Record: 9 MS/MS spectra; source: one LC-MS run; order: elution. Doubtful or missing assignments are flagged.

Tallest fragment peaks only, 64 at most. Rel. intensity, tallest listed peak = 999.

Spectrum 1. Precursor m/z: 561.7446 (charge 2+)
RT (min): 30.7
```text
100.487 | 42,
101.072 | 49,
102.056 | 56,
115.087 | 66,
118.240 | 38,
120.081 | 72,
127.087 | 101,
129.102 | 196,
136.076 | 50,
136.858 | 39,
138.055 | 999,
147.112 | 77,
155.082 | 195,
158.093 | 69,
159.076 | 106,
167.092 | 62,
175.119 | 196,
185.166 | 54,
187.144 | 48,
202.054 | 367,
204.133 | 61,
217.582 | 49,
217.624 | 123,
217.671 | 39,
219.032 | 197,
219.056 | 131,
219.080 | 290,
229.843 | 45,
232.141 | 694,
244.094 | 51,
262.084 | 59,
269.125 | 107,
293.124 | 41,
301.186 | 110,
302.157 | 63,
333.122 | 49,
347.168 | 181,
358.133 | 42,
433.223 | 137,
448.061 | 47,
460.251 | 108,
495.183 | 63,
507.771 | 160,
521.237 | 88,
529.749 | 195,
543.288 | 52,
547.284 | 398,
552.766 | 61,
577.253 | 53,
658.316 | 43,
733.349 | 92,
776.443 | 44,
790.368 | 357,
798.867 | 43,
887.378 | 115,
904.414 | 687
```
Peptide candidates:
- AM(+15.99)NGE(+57.02)SLDGR - strong
Chemical formula: C42H71N15O19S
Precursor error: -2.2 ppm
Cleavages seen: 8 of 9
Observed mass: 1121.475 Da
Annotation:
b2-CH4SO	155.08
y1-NH3	158.09
y1	175.12
b2	219.08
y2	232.14
int GE(+57.02)	244.09
int M(+15.99)N	262.08
b3-CH4SO	269.13
b3	333.12
y3	347.17
int NGE(+57.02)	358.13
y4	460.25
precursor-CH4SO++	529.75
y5	547.28
y6	733.35
y7	790.37
y8-NH3	887.38
y8	904.41

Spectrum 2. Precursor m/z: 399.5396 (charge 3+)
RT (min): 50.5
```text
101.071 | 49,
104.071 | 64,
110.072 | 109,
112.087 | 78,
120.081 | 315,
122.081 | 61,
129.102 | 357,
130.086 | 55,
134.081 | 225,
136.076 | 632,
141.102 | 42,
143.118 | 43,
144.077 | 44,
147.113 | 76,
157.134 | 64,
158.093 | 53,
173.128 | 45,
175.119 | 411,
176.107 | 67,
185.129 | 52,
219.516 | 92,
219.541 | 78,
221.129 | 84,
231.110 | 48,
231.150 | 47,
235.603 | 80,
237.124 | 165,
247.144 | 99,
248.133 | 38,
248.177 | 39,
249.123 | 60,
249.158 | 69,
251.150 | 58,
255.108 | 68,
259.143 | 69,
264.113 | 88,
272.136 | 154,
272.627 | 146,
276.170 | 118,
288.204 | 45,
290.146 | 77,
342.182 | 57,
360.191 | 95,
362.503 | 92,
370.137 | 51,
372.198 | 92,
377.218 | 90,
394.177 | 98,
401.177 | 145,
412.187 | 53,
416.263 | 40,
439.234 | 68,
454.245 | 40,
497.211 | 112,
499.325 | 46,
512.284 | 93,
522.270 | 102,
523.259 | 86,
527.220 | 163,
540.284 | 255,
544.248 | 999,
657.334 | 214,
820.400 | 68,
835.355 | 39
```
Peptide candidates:
- KFTYLGSQD(-18.01)R - weak
- KFTYLGS(-18.01)QDR - weak
Positional isomers that this scan does not fully resolve.
Observed mass: 1195.597 Da
Annotation (top candidate):
imm Q	101.07
imm R-NH3	112.09
imm F	120.08
imm Y	136.08
y1-NH3	158.09
y1	175.12
int FT-CO	221.13
y4-NH3++	235.60
a2	248.18
int FT	249.12
y2-NH3	255.11
b2-NH3	259.14
y5-NH3++	264.11
y2	272.14
y5++	272.63
b2	276.17
b3-NH3	360.19
int GSQD(-18.01)	370.14
b3	377.22
int FTY-H2O	394.18
int FTY	412.19
b8-H2O++	454.25
a4	512.28
b4-H2O	522.27
b4-NH3	523.26
y5-NH3	527.22
b4	540.28
y5	544.25
y6	657.33
y7	820.40

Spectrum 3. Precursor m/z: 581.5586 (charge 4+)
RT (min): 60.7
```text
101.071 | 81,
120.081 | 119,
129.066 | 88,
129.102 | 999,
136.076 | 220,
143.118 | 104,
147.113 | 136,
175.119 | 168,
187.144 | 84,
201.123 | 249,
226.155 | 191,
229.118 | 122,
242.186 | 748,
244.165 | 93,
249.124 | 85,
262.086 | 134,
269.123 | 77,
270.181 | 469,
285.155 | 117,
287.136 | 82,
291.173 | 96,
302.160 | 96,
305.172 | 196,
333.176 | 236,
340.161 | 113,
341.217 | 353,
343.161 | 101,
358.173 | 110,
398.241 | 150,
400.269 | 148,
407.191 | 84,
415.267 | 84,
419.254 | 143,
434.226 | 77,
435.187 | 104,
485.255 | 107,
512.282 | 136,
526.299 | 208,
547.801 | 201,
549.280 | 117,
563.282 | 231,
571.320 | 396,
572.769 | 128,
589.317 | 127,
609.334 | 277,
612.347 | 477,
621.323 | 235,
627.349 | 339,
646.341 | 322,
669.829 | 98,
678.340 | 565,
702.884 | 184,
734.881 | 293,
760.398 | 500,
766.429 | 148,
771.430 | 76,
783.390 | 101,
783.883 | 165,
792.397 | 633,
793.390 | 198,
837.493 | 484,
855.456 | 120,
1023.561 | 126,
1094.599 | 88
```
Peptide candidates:
- (+57.02)-VLAGQTLDINM(+15.99)AGEPKPDRPK - moderate
Observed mass: 2322.205 Da
Annotation:
imm Q	101.07
int AG	129.07
a1	129.10
y1	147.11
int LD-CO	201.12
y2-H2O	226.16
int LD	229.12
a2	242.19
y2	244.17
int NM(+15.99)	262.09
int GQT-H2O	269.12
b2	270.18
int GQT	287.14
b3	341.22
int DIN	343.16
int AGQT	358.17
b4	398.24
y3	400.27
y7++	419.25
y9++	512.28
b5	526.30
y10++	547.80
y11-CH4SO++	589.32
b6-H2O	609.33
y5	612.35
y11++	621.32
b6	627.35
y12-CH4SO++	646.34
y12-NH3++	669.83
y12++	678.34
y13-CH4SO++	702.88
y13++	734.88
y14-CH4SO++	760.40
y14-H2O++	783.39
y14-NH3++	783.88
y14++	792.40
y7	837.49
b8	855.46
y9	1023.56
y10	1094.60

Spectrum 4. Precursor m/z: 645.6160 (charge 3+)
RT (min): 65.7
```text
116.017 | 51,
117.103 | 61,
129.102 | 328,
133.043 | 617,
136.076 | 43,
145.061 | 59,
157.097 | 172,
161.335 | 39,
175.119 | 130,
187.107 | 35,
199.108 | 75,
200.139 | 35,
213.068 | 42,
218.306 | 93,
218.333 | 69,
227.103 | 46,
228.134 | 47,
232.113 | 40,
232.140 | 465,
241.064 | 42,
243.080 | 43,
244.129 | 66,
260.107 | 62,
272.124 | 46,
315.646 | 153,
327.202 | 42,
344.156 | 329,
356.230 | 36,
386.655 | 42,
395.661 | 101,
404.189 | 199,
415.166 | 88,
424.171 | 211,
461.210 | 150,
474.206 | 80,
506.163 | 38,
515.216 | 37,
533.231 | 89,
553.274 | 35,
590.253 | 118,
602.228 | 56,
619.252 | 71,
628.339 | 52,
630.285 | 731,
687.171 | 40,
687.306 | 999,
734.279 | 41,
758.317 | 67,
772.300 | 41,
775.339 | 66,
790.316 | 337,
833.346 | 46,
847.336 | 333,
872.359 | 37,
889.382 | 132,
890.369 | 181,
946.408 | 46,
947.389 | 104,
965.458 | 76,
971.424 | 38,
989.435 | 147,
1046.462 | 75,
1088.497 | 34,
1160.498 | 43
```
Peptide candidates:
- GVSGSC(+57.02)NIDVVC(+57.02)PEGD(+57.02)GR - moderate
- GVSGSC(+57.02)NIDVVC(+57.02)PE(+57.02)GDGR - very weak
Positional isomers that this scan does not fully resolve.
Observed mass: 1933.826 Da
Annotation (top candidate):
a2	129.10
imm C(cam)	133.04
int SG	145.06
b2	157.10
y1	175.12
int VS	187.11
int PE-CO	199.11
int NI-CO	200.14
int PE	227.10
int NI	228.13
int VC(+57.02)-CO	232.11
y2	232.14
b3	244.13
int VC(+57.02)	260.11
y6++	344.16
y3	404.19
y7-H2O++	415.17
y7++	424.17
y4	461.21
y5	590.25
y6	687.31
b8-NH3	758.32
b8	775.34
y7	847.34
b9-H2O	872.36
b9	890.37
y8	946.41
b10-H2O	971.42
b10	989.44
b11	1088.50
y10	1160.50

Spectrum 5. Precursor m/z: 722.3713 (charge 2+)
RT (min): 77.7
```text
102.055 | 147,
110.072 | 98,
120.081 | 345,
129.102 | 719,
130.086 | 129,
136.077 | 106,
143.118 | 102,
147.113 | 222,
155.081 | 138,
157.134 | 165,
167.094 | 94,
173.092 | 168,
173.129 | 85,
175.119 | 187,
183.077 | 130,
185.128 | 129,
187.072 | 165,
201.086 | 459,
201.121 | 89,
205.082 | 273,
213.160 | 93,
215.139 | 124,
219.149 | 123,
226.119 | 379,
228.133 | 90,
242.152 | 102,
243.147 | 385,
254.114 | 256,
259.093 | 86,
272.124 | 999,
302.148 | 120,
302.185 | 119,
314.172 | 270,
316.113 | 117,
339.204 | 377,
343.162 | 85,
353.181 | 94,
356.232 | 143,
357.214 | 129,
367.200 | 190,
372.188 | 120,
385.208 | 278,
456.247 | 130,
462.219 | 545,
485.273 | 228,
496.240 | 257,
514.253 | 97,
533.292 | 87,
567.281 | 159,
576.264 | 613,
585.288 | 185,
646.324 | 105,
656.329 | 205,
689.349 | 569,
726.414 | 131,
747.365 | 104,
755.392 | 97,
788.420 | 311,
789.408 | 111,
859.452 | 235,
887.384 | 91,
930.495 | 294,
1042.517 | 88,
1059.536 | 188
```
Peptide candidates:
- EAALEAAVLNKEE(+57.02) - moderate
Observed mass: 1442.728 Da
Annotation:
a1	102.06
int AL-CO	157.13
a2	173.09
b2-H2O	183.08
int AL	185.13
y1-H2O	187.07
b2	201.09
y1	205.08
int VL	213.16
int LN	228.13
int AAV	242.15
int NK	243.15
b3-H2O	254.11
b3	272.12
int ALE	314.17
y2-H2O	316.11
int LNK	356.23
a4	357.21
b4-H2O	367.20
int NKE	372.19
b4	385.21
y3	462.22
int LNKE	485.27
b5-H2O	496.24
b5	514.25
b6-H2O	567.28
y4	576.26
b6	585.29
b7	656.33
y5	689.35
b8	755.39
y6	788.42
y7	859.45
y8	930.50
y9-NH3	1042.52
y9	1059.54

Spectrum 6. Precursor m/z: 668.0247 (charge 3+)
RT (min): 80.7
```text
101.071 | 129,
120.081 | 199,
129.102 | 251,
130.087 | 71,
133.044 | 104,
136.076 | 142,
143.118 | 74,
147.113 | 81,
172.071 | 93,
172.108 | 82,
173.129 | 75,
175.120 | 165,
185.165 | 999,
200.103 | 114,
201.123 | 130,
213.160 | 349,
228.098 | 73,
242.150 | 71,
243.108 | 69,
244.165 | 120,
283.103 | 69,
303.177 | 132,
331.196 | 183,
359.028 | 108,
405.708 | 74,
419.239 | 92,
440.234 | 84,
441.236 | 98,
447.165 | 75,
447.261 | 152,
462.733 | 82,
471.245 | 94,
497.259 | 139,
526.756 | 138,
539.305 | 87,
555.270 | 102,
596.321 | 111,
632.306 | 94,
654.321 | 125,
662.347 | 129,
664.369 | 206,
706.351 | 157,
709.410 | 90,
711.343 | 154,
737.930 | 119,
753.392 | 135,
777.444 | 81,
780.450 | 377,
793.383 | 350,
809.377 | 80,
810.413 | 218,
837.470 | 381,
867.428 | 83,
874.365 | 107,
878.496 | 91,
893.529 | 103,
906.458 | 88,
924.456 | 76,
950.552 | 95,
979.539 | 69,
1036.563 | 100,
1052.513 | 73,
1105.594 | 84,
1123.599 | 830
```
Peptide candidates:
- RPLDDGVGNQLGALVH(+57.02)QR - moderate
Observed mass: 2001.052 Da
Annotation:
imm Q	101.07
y1	175.12
int LGA	242.15
y2	303.18
b8++	405.71
y7++	419.24
b9++	462.73
y3	497.26
b10++	526.76
y4	596.32
b6	654.32
precursor-NH3+++	662.35
y5	709.41
b7	753.39
y6	780.45
b8-NH3	793.38
b8	810.41
y7	837.47
b9	924.46
y8	950.55
b10	1052.51

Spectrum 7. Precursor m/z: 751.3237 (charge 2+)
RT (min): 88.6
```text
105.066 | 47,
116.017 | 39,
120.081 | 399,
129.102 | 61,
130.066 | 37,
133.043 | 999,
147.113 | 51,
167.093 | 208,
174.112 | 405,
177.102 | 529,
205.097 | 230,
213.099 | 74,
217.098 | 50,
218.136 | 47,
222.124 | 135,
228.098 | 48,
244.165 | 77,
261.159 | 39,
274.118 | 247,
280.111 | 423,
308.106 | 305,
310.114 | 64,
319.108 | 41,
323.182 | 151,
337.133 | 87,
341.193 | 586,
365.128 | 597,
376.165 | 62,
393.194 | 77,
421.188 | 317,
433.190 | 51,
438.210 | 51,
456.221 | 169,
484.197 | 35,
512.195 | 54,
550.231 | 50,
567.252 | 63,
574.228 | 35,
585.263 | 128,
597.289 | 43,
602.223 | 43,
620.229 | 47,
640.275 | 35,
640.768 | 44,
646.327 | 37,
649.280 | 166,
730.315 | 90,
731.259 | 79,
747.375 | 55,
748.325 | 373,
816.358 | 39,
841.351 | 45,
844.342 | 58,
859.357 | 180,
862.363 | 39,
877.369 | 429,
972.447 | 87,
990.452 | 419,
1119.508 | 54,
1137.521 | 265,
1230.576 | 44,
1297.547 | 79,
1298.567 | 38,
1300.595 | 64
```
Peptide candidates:
- GFC(+57.02)FLEYEDH(+57.02)K - moderate
Observed mass: 1500.633 Da
Annotation:
imm F	120.08
y1-H2O	129.10
imm C(cam)	133.04
y1	147.11
a2	177.10
b2	205.10
int FL	261.16
int FC(+57.02)-CO	280.11
int FC(+57.02)	308.11
int DH(+57.02)	310.11
y2-H2O	323.18
a3	337.13
y2	341.19
b3	365.13
int C(+57.02)FL	421.19
y3-H2O	438.21
y3	456.22
b4	512.20
int C(+57.02)FLE	550.23
y4-H2O	567.25
y4	585.26
int YEDH(+57.02)	602.22
y9-H2O++	640.28
y9-NH3++	640.77
y9++	649.28
y5-H2O	730.32
y5	748.33
y6-H2O	859.36
y6	877.37
y7-H2O	972.45
y7	990.45
y8-H2O	1119.51
y8	1137.52
y9	1297.55

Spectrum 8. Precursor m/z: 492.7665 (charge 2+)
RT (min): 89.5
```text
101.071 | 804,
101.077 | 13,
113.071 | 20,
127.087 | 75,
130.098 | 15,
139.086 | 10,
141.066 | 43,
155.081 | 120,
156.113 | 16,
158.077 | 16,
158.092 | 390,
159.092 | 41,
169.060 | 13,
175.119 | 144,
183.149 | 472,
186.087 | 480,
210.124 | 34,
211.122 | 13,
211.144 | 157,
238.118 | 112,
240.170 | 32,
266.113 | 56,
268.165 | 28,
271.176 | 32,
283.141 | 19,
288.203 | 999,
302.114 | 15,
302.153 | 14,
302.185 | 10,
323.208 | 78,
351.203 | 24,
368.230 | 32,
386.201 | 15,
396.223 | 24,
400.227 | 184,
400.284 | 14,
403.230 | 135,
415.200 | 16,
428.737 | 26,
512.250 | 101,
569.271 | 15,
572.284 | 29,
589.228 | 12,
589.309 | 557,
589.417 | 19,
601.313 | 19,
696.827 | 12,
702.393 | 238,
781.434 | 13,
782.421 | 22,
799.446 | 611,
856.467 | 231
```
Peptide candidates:
- (+57.02)-AGPIWDLR - strong
Chemical formula: C45H69N13O12
Precursor error: -0.4 ppm
Cleavages seen: 7 of 7
Observed mass: 983.518 Da
Annotation:
a1	101.07
int GP-CO	127.09
int GP	155.08
a2	158.09
imm W	159.09
y1	175.12
int PI-CO	183.15
b2	186.09
int PI	211.14
int GPI	268.17
y2-NH3	271.18
b3	283.14
y2	288.20
int WD	302.11
a4	368.23
y3-NH3	386.20
b4	396.22
y6++	400.23
y3	403.23
int IWD	415.20
y7++	428.74
int PIWD	512.25
y4-NH3	572.28
y4	589.31
y5	702.39
y6-H2O	781.43
y6-NH3	782.42
y6	799.45
y7	856.47

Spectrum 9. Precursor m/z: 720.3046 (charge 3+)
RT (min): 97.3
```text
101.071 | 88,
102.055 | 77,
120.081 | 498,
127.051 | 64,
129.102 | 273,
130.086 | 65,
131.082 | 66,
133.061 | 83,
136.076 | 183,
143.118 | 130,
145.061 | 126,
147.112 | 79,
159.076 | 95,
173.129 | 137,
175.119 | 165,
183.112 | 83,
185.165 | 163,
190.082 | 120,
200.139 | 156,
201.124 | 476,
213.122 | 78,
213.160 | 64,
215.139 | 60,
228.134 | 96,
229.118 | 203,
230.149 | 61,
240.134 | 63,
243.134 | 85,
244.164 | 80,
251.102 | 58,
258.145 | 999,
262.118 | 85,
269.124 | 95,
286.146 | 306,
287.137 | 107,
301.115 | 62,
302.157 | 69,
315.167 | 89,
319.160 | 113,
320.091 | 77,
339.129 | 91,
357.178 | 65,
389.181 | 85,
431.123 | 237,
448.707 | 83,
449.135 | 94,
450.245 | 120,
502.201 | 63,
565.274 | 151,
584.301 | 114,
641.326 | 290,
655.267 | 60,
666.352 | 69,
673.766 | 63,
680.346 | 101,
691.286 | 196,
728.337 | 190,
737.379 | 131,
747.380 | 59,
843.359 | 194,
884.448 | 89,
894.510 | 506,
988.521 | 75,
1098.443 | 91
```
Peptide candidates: unassigned
Observed mass: 2157.892 Da

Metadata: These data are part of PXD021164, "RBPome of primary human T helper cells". The origin of the sample is Homo sapiens. Conditions of this sample: material: CD4+ T helper cells (TH0 culture); treatment: UV crosslinking; extract: oligo-dT RNA interactome capture eluate, RNase treated. Protein digestion was performed with trypsin. How were the spectra acquired? On Q Exactive HF, using HCD.